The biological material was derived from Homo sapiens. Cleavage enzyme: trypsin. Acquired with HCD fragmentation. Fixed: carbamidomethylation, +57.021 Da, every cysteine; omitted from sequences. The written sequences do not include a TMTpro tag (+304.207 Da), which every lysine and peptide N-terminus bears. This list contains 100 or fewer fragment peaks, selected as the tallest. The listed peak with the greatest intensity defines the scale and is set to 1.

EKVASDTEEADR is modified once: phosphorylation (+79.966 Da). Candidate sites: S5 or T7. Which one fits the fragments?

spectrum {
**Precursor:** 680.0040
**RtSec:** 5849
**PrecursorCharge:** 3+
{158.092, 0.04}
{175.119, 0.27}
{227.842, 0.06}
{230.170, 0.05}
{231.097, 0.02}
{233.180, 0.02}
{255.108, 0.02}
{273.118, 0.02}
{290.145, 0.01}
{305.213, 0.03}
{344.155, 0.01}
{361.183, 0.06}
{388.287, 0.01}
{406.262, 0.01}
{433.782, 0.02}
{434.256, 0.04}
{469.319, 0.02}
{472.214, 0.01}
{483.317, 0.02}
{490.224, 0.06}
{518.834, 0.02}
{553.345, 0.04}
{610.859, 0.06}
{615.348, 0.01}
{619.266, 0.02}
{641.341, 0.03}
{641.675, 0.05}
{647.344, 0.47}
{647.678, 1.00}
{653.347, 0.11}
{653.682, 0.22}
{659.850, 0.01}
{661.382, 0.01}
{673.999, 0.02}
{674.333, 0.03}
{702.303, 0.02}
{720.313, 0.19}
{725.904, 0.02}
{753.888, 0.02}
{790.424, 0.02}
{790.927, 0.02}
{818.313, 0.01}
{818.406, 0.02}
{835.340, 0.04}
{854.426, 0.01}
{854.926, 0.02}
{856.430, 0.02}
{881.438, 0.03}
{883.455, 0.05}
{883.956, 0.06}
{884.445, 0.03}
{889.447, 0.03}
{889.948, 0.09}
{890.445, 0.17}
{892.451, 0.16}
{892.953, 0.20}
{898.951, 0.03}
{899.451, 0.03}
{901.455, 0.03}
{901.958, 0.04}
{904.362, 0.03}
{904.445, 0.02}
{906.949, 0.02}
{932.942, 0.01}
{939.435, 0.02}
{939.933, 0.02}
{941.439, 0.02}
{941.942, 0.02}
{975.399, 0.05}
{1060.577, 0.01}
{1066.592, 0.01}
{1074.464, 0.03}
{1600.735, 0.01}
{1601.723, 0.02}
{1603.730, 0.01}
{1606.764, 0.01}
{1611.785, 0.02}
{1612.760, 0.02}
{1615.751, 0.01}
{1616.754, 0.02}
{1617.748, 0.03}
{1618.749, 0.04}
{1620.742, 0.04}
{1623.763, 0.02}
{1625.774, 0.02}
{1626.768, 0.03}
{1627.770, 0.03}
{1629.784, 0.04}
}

The ion evidence from b6++ at 659.850, y6+ at 720.313 and y7+ at 835.340 matches a modified S5 and not a modification on T7. S5 carries the modification: EKVAS(+79.97)DTEEADR.

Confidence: very high
Fragment matches: 647.678 -> precursor-H3PO4+++ isotope; 647.344 -> precursor-H3PO4+++; 175.119 -> y1+; 720.313 -> y6+; 490.224 -> y4+; 361.183 -> y3+; 883.956 -> b11-H3PO4++ isotope; 610.859 -> b6-H3PO4++; 883.455 -> b11-H3PO4++; 975.399 -> y9-H3PO4+; 434.256 -> b1+; 553.345 -> b5-H3PO4++; 835.340 -> y7+; 158.092 -> y1-NH3+; 674.333 -> precursor-NH3+++; 1074.464 -> y10-H3PO4+; 305.213 -> intact tag; 904.362 -> y8-H3PO4+; 483.317 -> b3++; 433.782 -> b2++; 518.834 -> b4++; 273.118 -> y2-NH3+; 725.904 -> b8-H3PO4++; 673.999 -> precursor-H2O+++; 753.888 -> y11-H3PO4++; 619.266 -> y5+; 790.927 -> b9-H3PO4++ isotope; 702.303 -> y6-H2O+; 790.424 -> b9-H3PO4++; 344.155 -> y3-NH3+; 472.214 -> y4-H2O+; 659.850 -> b6++; 290.145 -> y2+; 661.382 -> b7-H3PO4++; 818.313 -> y7-NH3+; 406.262 -> a1+